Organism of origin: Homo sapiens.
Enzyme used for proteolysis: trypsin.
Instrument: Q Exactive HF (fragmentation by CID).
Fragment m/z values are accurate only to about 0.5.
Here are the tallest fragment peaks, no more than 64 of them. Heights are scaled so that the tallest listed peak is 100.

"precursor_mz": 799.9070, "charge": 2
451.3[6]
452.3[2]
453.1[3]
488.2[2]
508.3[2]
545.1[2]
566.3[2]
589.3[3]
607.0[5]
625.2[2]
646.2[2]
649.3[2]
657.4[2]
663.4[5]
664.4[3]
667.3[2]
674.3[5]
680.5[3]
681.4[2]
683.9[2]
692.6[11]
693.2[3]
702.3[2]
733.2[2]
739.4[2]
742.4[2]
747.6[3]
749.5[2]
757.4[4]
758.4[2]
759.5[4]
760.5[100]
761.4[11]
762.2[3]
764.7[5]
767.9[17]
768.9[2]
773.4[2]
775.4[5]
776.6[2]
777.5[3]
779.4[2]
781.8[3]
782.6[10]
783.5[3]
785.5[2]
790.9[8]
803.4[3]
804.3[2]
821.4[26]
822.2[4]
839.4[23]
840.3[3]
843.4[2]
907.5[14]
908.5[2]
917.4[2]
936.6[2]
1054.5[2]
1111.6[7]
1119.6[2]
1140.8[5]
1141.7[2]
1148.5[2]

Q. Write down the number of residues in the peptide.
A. Its length is 12 residues.

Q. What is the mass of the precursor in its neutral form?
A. 1597.799 Da, found by subtracting 1.00728 from the m/z and multiplying the difference by 2.

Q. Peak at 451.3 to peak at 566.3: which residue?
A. With a residue mass of 115.0, aspartate (D) matches the gap of 115.0.

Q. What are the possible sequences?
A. TLGDTGFM(+15.99)PPDK(+304.21)
Probability: 0.99
Alternative assignments: -

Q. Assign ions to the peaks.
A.
451.3 → y1
452.3 → y1 M+1
566.3 → y2
663.4 → y3
664.4 → y3 M+1
674.3 → b7-H2O
760.5 → y4
761.4 → y4 M+1
790.9 → p-H2O++
821.4 → b8-H2O
822.2 → b8-H2O M+1
839.4 → b8
840.3 → b8 M+1
907.5 → y5
1111.6 → y7
1148.5 → b11

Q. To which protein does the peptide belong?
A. Serine/threonine-protein phosphatase PGAM5, mitochondrial (PGAM5, Q96HS1), residues 274 to 285.

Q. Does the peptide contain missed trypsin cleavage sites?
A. Missed cleavages: none.